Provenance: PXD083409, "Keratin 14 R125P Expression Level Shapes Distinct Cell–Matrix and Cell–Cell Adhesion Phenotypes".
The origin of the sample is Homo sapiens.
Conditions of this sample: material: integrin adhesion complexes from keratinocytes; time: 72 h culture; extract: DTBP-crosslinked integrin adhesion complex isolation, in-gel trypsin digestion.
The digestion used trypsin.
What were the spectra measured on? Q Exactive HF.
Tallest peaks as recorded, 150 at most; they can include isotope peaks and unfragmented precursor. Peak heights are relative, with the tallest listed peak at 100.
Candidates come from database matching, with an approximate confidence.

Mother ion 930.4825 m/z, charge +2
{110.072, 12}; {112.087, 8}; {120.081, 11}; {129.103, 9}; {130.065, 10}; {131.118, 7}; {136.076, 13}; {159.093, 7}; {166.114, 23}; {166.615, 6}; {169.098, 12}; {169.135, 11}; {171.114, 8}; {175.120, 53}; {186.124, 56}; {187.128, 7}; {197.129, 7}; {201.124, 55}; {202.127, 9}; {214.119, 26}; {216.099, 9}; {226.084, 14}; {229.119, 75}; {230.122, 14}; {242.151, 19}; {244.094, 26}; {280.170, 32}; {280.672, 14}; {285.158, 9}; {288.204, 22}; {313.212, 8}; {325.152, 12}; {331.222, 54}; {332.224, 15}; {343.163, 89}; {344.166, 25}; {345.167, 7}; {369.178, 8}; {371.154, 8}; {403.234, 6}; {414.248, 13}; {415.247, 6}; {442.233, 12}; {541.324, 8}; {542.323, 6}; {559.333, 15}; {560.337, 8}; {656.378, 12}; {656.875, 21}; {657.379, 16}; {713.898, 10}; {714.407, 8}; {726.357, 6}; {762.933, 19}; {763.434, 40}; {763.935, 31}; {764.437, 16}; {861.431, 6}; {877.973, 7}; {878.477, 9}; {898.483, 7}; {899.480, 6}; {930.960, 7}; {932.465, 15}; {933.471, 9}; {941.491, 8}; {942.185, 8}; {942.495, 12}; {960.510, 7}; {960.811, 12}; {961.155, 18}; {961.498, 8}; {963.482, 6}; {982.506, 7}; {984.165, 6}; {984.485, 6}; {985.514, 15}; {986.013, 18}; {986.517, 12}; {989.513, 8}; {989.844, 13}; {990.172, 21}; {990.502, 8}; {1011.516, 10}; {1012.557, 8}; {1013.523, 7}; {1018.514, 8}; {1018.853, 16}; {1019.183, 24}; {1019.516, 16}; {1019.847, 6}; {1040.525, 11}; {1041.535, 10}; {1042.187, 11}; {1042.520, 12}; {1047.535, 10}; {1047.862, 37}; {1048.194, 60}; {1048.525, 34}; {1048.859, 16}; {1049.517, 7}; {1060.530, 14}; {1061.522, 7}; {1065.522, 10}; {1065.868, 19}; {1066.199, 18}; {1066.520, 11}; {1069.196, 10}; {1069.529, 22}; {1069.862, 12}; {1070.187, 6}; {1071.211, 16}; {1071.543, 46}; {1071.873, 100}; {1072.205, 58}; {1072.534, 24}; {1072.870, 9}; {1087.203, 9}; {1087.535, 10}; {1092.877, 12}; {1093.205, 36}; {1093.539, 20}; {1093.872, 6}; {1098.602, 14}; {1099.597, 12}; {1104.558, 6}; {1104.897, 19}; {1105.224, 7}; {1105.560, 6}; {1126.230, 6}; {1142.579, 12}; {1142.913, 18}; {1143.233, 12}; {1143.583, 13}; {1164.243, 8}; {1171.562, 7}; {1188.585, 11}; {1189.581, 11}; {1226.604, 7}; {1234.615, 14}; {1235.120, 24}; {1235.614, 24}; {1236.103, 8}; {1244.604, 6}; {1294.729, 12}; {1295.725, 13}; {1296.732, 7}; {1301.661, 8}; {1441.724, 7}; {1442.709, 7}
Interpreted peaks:
* 175.120 = y1+
* 288.204 = y2+
* 242.151 = b2+
* 932.465 = y8+
* 1060.530 = y9+
* 1042.520 = y9-H2O+
* 1189.581 = y10+ isotope
* 1188.585 = y10+
* 933.471 = y8+ isotope
* 1301.661 = y11+
* 112.087 = imm. R-NH3
* 982.506 = b9-NH3+
* 1441.724 = y13-CH4SO+
* 1171.562 = y10-NH3+
* 898.483 = parent-CH4SO++
* 403.234 = y3+
* 861.431 = y7+
Proposed peptide: LQLGM[Oxidation]LQQAQC[Carbamidomethyl]GLDLR
ID confidence: probable, 90%
PTMs: oxidation on M5 and carbamidomethylation on C11
Formula: C77H134N24O25S2
Calculated mass: 1858.9393 Da
Share of listed intensity explained: 9%
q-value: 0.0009
Source protein: Sushi repeat-containing protein SRPX (SRPX, P78539)